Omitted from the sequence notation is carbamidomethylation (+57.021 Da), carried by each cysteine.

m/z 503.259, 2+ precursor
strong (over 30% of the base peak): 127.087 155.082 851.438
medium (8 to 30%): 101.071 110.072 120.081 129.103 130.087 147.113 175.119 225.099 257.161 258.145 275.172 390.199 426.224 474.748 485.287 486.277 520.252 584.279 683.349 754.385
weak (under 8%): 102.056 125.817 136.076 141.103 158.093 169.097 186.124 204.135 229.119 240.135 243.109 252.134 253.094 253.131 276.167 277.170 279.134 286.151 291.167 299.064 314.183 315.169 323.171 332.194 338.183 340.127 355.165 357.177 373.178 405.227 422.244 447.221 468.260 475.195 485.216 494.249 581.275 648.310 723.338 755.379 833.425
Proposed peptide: GPPAVHDQGK (99%)
Explained intensity: 64%; Bonds covered: 9 of 9; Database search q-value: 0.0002; From protein: Mucin 1, cell surface associated (C15orf39, A0A8V0ZNN1); Measured neutral mass: 1004.503 Da
Fragment matches:
101.071	imm Q
110.072	imm H
127.087	a2+
129.103	y1-H2O+
130.087	y1-NH3+
141.103	int PA-CO
147.113	y1+
155.082	b2+
169.097	int PA
186.124	y2-H2O+
204.135	y2+
225.099	int HD-CO
252.134	b3+
253.094	int HD
314.183	y3-H2O+
315.169	y3-NH3+
323.171	b4+
332.194	y3+
405.227	int PAVH
422.244	b5+
426.224	y8++
447.221	y4+
474.748	y9++
494.249	p-H2O++
520.252	int PAVHD
584.279	y5+
648.310	int PAVHDQ
683.349	y6+
754.385	y7+
833.425	y8-H2O+
851.438	y8+

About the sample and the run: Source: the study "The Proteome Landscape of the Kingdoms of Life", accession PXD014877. Recorded for this sample: organism: Gallus gallus; fraction: high-pH fraction 7. Protein digestion was performed with trypsin. Data were collected with HCD fragmentation on Q Exactive.